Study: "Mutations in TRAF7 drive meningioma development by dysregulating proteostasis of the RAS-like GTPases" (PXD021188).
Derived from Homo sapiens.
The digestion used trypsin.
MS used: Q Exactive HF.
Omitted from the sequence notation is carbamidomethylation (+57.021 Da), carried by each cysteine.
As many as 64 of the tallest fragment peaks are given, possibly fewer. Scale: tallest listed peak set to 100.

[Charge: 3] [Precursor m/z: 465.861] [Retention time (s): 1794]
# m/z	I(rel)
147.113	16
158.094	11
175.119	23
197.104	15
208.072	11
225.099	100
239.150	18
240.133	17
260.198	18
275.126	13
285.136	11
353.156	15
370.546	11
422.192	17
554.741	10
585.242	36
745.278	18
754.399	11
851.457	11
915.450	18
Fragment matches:
ion	m/z
y1+ +R	175.119
y4+ +SCY	585.242
y5+ +C	745.278
b2+ +FH	285.136
b3+ +H	422.192
y1-NH3+	158.094
Putative peptide: FHHQTCSCYR
Conf.: 99%
Bond coverage: 5 of 9
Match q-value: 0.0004
Taxon: Homo sapiens
Neutral mass: 1394.561 Da
Order not fixed by the main ion series: F1-H2, Q4-T5, S7-Y9